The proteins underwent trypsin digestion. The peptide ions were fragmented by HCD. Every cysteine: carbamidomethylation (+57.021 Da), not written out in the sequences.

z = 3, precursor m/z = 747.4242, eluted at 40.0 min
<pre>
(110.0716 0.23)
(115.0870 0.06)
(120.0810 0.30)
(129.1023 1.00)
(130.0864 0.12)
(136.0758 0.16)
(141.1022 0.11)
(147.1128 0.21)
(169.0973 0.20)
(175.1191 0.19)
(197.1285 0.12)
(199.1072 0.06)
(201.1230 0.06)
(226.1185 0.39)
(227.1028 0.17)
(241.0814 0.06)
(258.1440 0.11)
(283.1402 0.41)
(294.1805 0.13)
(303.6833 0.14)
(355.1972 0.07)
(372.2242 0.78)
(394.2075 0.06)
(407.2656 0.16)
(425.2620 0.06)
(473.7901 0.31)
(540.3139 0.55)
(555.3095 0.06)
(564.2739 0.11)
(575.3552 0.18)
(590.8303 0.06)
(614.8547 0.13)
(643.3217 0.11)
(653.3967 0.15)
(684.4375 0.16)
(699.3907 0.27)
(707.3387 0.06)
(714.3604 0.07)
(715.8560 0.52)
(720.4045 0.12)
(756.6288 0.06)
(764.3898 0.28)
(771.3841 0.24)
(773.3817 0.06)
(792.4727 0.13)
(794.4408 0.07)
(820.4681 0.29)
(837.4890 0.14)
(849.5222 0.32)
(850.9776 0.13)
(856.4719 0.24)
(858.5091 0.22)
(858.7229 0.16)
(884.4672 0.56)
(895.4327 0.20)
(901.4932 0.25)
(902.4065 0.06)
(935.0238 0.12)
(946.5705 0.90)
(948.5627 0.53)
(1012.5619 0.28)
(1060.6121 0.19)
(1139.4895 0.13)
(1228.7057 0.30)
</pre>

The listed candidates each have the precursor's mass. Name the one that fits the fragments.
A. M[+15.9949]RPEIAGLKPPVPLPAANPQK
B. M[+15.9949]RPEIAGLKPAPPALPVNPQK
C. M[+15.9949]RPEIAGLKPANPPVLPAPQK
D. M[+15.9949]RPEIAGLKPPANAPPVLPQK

Choose C, M[+15.9949]RPEIAGLKPANPPVLPAPQK. Count of matched b and y ions: 11 for A, 13 for B, 21 for C and 13 for D.

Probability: 99%
Labelled peaks: 147.1128 [y1 +K] | 372.2242 [y3 +PQ] | 540.3139 [y5 +PA] | 653.3967 [y6 +L] | 849.5222 [y8 +PV] | 425.2620 [y8^2+] | 946.5705 [y9 +P] | 473.7901 [y9^2+] | 1060.6121 [y10 +N] | 1228.7057 [y12 +PA] | 614.8547 [y12^2+] | 643.3217 [b5] | 714.3604 [b6 +A] | 771.3841 [b7 +G] | 884.4672 [b8 +L] | 1012.5619 [b9 +K] | 555.3095 [b10^2+ +P] | 590.8303 [b11^2+ +A] | 794.4408 [b15^2+] | 850.9776 [b16^2+ +L] | 935.0238 [b18^2+ +PA] | 129.1023 [y1-H2O] | 130.0864 [y1-NH3] | 258.1440 [y2-NH3] | 355.1972 [y3-NH3] | 820.4681 [b8-CH4SO] | 948.5627 [b9-CH4SO] | 856.4719 [a8] | 141.1022 [internal-PA-CO] | 169.0973 [internal-PA] | 197.1285 [internal-PV] | 199.1072 [internal-PE-CO] | 226.1185 [internal-PQ] | 227.1028 [internal-PE] | 283.1402 [internal-PAN] | 294.1805 [internal-PPV] | 394.2075 [internal-PAPQ] | 407.2656 [internal-PPVL] | 575.3552 [internal-PPVLPA]